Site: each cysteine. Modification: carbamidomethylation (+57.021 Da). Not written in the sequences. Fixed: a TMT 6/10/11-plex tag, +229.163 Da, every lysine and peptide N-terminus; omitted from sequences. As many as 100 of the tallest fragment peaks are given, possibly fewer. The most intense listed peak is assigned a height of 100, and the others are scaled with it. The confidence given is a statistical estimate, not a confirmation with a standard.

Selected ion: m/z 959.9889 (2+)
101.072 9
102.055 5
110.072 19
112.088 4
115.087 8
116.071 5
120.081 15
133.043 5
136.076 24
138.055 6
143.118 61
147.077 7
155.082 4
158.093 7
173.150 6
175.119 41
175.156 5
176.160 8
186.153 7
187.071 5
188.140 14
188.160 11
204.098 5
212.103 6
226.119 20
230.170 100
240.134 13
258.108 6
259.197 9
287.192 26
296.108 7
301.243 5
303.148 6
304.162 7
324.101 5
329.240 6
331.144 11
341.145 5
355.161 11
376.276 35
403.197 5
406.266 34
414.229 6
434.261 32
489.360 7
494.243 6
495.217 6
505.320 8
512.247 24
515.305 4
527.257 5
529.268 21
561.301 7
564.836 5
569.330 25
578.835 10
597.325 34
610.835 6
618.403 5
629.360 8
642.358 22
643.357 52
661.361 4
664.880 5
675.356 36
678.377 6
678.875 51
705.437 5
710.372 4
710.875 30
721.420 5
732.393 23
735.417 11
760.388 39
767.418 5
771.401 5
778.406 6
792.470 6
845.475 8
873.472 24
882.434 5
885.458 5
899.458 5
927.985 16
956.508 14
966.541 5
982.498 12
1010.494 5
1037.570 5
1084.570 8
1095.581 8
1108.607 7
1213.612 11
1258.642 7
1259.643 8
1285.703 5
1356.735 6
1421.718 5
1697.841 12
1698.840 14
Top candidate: GFYYLM(+15.99)QELPQER - 99%
PTMs: oxidation on M6; Chemical formula: C85[13C]4H132N19[15N]O25S; Calculated mass: 1917.9498 Da; Precursor error: +7.0 ppm; Backbone bonds with an ion: 10 of 12; Organism: Mus musculus
Ions assigned:
| m/z | ion |
|---|---|
| 230.170 | whole tag |
| 175.119 | y1 |
| 760.388 | b4 |
| 597.325 | b3 |
| 406.266 | a2 |
| 434.261 | b2 |
| 287.192 | b1 |
| 569.330 | a3 |
| 512.247 | y4-NH3 |
| 873.472 | b5 |
| 136.076 | imm Y |
| 732.393 | a4 |
| 642.358 | y5 |
| 927.985 | p-CH4SO++ |
| 120.081 | imm F |
| 956.508 | b6-CH4SO |
| 982.498 | y8-CH4SO |
| 355.161 | int(PQE) |
| 1213.612 | b8-CH4SO |
| 259.197 | a1 |
| 101.072 | imm Q |
| 1095.581 | y9-CH4SO |
| 845.475 | a5 |
| 1259.643 | y10-CH4SO isotope |
| 1084.570 | b7-CH4SO |
| 158.093 | y1-NH3 |
| 1258.642 | y10-CH4SO |
| 304.162 | y2 |
| 102.055 | imm E |
| 899.458 | y7 |
| 771.401 | y6 |
| 882.434 | y7-NH3 |
| 112.088 | imm R-NH3 |

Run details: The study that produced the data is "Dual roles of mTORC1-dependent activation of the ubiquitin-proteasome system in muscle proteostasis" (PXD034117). The analysed material came from Mus musculus. Sample details: material: skeletal muscle. The peptides come from proteins digested with trypsin. The mass spectrometer used for acquisition was Q Exactive HF.